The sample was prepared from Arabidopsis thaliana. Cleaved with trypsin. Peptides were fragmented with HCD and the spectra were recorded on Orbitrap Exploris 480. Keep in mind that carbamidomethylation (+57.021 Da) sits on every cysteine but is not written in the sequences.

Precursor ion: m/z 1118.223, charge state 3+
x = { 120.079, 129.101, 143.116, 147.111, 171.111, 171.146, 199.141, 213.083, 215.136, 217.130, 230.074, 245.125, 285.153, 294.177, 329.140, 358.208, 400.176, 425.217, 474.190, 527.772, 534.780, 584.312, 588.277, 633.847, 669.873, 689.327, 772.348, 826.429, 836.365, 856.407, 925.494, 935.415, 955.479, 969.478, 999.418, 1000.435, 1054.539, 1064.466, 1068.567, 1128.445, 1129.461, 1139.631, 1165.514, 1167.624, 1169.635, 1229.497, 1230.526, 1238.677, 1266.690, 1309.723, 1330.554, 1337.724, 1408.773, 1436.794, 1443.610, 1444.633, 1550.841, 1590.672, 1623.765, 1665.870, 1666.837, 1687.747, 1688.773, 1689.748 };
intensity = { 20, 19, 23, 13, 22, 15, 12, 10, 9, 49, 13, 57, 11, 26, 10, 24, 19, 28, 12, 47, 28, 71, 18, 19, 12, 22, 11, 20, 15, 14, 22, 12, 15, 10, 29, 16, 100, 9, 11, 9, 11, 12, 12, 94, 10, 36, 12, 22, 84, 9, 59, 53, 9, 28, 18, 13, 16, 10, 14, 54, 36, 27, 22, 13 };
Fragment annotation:
b9 1054.539
b10 1167.624
b11 1266.690
b10 2+ 584.312
y10 1330.554
internal PF 245.125
b15 1665.870
b12 1337.724
internal PF-CO 217.130
b9 2+ 527.772
y9 1229.497
y7 999.418
b13 1436.794
y3 425.217
y13 1687.747
y2 294.177
internal PFI 358.208
internal VA-CO 143.116
b8 925.494
y5 689.327
internal VA 171.111
b7 826.429
F immonium 120.079
y1-H2O 129.101
internal AVND 400.176
b11 2+ 633.847
y4 588.277
b14 1550.841
a2 171.146
y6 836.365
y13-CH4SO 1623.765
internal ND 230.074
y1 147.111
y9-CH4SO 1165.514
y7-CH4SO 935.415
b2 199.141
internal NDPF 474.190
a10 1139.631
internal AVN 285.153
internal VND 329.140
internal DP 213.083
y8 1128.445
internal IT 215.136
a12 1309.723
y8-CH4SO 1064.466
Candidates, best first:
#1 VVLQRDDVELVAVNDPFITTEYM(ox)TYMFK (0.99)
Modifications: oxidation on M23